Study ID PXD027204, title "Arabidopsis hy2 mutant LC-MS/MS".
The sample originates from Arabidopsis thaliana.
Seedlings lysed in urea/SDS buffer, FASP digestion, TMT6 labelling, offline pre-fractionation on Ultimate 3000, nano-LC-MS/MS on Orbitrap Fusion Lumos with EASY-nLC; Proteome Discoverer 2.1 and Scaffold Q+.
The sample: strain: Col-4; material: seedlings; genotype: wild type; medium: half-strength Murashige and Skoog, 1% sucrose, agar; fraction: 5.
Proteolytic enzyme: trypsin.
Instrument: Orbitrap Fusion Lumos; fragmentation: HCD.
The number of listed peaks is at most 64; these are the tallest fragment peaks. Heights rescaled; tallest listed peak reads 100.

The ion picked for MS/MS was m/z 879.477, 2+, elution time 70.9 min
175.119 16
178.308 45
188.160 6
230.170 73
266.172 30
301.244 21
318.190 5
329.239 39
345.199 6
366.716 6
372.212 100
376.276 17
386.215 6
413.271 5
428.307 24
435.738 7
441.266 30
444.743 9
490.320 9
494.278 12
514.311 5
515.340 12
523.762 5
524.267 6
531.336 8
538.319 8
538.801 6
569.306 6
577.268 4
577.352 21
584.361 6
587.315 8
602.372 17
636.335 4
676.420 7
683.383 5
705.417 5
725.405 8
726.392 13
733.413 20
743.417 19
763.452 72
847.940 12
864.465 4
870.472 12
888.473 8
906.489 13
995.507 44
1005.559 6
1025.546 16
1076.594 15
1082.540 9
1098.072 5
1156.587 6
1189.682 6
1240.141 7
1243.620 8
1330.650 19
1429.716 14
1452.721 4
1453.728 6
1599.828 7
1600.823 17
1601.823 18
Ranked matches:
  [TMT6plex]-VVSSMFN[Deamidated]SVSNK[TMT6plex] (near certain, 99%)
PTMs: a TMT 6/10/11-plex tag on the N-terminus, deamidation on N7 and a TMT 6/10/11-plex tag on K12 | Monoisotopic mass: 1756.9435 Da | Share of listed intensity explained: 48% | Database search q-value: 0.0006
Peak assignments: tag ion = 230.170, y5 = 763.452, b7 = 995.507, b1 = 329.239, b2 = 428.307, y3 = 577.352, a1 = 301.244, b5 = 733.413, y10 = 1330.650, b4 = 602.372, y1 = 376.276, y7 = 1025.546, y11 = 1429.716, prec-H2O++ = 870.472, b3 = 515.340, b8 = 1082.540, y2 = 490.320, y9 = 1243.620, y4 = 676.420, y8 = 1156.587, b4-H2O = 584.361, a5 = 705.417